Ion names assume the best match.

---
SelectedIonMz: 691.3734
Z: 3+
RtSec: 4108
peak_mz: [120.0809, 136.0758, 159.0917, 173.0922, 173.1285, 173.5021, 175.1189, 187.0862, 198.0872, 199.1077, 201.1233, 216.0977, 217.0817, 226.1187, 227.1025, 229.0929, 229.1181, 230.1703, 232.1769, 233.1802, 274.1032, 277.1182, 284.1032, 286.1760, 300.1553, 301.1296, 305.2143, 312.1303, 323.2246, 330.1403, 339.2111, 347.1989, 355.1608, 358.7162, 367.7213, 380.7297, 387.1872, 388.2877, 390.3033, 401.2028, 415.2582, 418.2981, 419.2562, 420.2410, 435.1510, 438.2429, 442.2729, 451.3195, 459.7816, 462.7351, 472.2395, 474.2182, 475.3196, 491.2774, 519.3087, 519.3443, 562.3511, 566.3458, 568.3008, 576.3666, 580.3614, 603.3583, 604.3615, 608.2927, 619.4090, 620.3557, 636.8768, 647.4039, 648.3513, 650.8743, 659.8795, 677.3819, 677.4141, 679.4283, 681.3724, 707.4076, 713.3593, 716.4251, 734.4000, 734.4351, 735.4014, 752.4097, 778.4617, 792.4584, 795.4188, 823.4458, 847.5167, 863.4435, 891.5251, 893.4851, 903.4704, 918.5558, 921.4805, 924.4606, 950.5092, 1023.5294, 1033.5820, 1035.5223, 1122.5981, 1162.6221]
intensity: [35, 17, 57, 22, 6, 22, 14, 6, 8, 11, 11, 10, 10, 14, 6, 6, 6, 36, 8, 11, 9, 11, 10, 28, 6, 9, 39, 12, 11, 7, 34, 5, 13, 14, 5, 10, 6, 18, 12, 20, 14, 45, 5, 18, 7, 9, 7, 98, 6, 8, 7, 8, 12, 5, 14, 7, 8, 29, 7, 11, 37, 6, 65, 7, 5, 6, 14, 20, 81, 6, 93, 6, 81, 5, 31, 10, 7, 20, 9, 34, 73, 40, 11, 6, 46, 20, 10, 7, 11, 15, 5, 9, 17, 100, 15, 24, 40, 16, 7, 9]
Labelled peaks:
m/z 451.3195: y1
m/z 580.3614: y2
m/z 677.4141: y3
m/z 339.2111: y3²⁺
m/z 778.4617: y4
m/z 893.4851: y5
m/z 950.5092: y6
m/z 420.2410: b1
m/z 519.3087: b2
m/z 648.3513: b3
m/z 795.4188: b4
m/z 924.4606: b5
m/z 1023.5294: b6
m/z 1122.5981: b7
m/z 562.3511: y2-H2O
m/z 380.7297: y4-H2O²⁺
m/z 438.2429: y5-H2O²⁺
m/z 620.3557: a3
m/z 274.1032: internal GDT
m/z 120.0809: immonium F
m/z 305.2143: whole tag
Possible peptides:
#1 [+304.2071]-DVEFEVVGDTPEK[+304.2071] | 99%
PTMs: a TMTpro tag on the N-terminus and a TMTpro tag on K13; Elemental formula: C80[13C]14H148N16[15N]4O31; Monoisotopic mass: 2071.0970 Da; Precursor mass error: +0.6 ppm; Share of listed intensity explained: 36%; Backbone bonds with an ion: 12 of 12

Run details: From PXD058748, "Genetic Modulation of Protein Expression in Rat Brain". Sample source (organism): Rattus norvegicus. Protein digestion was performed with trypsin. Fragmentation was carried out by HCD, with Orbitrap Fusion as the instrument.